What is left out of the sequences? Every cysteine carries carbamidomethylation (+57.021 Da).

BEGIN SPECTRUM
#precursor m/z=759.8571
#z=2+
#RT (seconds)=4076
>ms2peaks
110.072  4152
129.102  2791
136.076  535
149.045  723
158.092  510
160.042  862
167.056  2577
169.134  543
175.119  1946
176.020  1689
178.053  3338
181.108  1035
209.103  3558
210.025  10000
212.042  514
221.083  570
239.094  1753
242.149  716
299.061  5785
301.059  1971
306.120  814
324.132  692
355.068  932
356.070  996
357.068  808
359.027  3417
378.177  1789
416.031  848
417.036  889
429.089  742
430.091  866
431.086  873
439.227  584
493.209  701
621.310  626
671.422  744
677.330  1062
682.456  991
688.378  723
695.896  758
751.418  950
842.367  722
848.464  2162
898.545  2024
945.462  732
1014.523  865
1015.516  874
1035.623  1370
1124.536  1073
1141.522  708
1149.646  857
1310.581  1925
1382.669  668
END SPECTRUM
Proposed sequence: HADAGYQVAIDCAK
How sure: very likely, 90%
Modifications: only the fixed ones
Formula: C64H99N19O22S
Calculated monoisotopic mass: 1517.6933 Da
Mass error: +4.2 ppm
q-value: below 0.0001
From protein: Urocanate hydratase (hutU, Q9HU83)
Residues: 533-546
Species: Pseudomonas aeruginosa
Order not shown by the fragments: H1-A2, G5-V8, A9-I10, C12-K14
Fragment ions:
- 378.177: y3
- 493.209: y4
- 677.330: y6
- 1124.536: y10
- 1310.581: y12
- 209.103: b2
- 324.132: b3
- 842.367: b8
- 1141.522: b11
- 129.102: y1-H2O
- 306.120: b3-H2O
- 181.108: a2
- 110.072: imm(H)
- 136.076: imm(Y)

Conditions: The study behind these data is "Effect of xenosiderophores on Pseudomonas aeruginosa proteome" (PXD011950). The sample was obtained from Pseudomonas aeruginosa PAO1. Protease: trypsin. Instrument = Q Exactive.